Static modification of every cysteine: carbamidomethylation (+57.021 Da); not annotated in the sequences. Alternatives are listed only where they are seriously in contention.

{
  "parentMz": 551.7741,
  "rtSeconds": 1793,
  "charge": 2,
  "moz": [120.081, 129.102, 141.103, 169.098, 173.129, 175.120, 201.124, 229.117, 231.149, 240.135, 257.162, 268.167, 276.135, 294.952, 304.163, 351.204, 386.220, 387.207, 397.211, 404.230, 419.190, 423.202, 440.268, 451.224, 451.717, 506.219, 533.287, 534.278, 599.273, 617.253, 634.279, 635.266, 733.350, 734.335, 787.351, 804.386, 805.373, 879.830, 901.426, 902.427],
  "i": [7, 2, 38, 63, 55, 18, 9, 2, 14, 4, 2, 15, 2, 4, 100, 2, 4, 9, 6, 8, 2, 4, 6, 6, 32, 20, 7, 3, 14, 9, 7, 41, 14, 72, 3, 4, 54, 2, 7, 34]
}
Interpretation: SLPAVQ[+0.9840]SDER
Confidence in the match: very high, 99%
Error: +3.1 ppm; Intensity explained: 83%; Bonds covered: 8 of 9; Protein: DNA primase large subunit (PRIM2, P49643); Organism: Homo sapiens; Neutral mass: 1101.534 Da
Assignments:
304.163 → y2
734.335 → y6
169.098 → internal PA
173.129 → a2
805.373 → y7
635.266 → y5
141.103 → internal PA-CO
902.427 → y8
451.717 → y8 2+
506.219 → y4
175.120 → y1
268.167 → internal PAV
599.273 → internal PAVQ[+0.9840]SD
617.253 → y5-H2O
201.124 → b2
397.211 → internal PAVQ[+0.9840]
351.204 → b4-H2O
419.190 → y3

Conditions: This one is from Homo sapiens. Digestion was done with trypsin. Fragmentation used: HCD.